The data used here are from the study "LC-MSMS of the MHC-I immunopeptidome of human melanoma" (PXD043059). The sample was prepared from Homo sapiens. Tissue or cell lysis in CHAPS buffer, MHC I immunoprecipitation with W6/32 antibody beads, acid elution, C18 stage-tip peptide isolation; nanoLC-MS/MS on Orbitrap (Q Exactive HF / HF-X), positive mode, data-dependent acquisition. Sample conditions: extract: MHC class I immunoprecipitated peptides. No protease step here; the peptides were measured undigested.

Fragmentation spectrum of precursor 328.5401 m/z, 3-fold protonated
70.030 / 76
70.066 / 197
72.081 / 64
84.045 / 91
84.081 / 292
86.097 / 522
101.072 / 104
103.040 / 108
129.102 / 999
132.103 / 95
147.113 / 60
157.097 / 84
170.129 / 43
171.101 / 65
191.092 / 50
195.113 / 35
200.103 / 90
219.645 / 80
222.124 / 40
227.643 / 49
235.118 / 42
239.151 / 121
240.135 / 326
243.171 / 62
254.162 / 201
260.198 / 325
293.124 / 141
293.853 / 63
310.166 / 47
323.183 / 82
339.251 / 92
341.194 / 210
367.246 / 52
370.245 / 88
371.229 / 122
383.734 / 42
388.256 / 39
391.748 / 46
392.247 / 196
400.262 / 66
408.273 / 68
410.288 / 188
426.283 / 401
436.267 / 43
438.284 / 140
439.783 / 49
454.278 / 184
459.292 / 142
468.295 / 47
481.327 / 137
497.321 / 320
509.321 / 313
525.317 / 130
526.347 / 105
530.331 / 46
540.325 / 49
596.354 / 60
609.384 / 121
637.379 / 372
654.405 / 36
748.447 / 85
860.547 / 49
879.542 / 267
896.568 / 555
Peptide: SPRLAAQKL
Estimated probability: 99%
Modified residues: none
Molecular formula: C43H78N14O12
Calculated monoisotopic mass: 982.5924 Da
Error: +6.2 ppm
Backbone bonds with an ion: 8 of 8
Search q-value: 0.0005
Protein: Centromere protein F (CENPF, P49454)
Position in protein: 3012-3020
Protein's organism: Homo sapiens
Neutral mass: 982.598 Da
Peak labels:
132.103,y1
260.198,y2
388.256,y3
459.292,y4
530.331,y5
400.262,y7++
896.568,y8
341.194,b3
171.101,b3++
454.278,b4
227.643,b4++
525.317,b5
596.354,b6
243.171,y2-NH3
370.245,y3-H2O
371.229,y3-NH3
391.748,y7-NH3++
879.542,y8-NH3
323.183,b3-H2O
436.267,b4-H2O
157.097,a2
426.283,a4
497.321,a5
367.246,internal-PRL
438.284,internal-PRLA
509.321,internal-PRLAA
637.379,internal-PRLAAQ
70.066,imm(P)
84.045,imm(Q-NH3)
84.081,imm(K-NH3)
86.097,imm(L/I)
101.072,imm(Q)